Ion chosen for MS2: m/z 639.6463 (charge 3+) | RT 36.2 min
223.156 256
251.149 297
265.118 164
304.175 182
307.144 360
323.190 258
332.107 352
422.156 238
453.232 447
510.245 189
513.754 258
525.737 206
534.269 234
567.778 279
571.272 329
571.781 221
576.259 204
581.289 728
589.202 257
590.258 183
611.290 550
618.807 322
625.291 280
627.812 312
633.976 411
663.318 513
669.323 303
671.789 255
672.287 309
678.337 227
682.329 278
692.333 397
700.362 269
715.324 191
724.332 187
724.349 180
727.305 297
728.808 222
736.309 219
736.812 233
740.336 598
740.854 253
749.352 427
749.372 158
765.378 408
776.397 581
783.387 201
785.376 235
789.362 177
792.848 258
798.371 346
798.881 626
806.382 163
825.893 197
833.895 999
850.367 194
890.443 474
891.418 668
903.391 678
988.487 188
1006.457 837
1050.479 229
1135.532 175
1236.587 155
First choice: HLAMQTTKDDLENLC(+57.02)K 0.99
Mods: carbamidomethylation on C15; Elemental formula: C79H133N23O28S2; Precursor error: +2.0 ppm; Explained intensity: 57%; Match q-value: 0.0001; Observed mass: 1915.917 Da; Residues the ladder does not order: C15-K16
Identified fragments: {"a2": 223.156, "b2": 251.149, "b3-H2O": 304.175, "y2": 307.144, "b4": 453.232, "b9++": 513.754, "y4": 534.269, "y9++": 567.778, "b10++": 571.272, "b5": 581.289, "b11-H2O++": 618.807, "b11++": 627.812, "parent-NH3+++": 633.976, "y5": 663.318, "b6": 682.329, "b12++": 692.333, "y12-NH3++": 724.349, "b13-H2O++": 740.336, "b13-NH3++": 740.854, "b13++": 749.352, "b7-H2O": 765.378, "y6": 776.397, "b7": 783.387, "y13-H2O++": 789.362, "y13++": 798.371, "y14++": 833.895, "y15++": 890.443, "y7": 891.418, "y8": 1006.457, "b11-H2O": 1236.587}

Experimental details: The specimen is from Adineta vaga. Conditions of this sample: material: whole animal soluble protein extract. enzyme=trypsin. The instrument used was timsTOF Pro.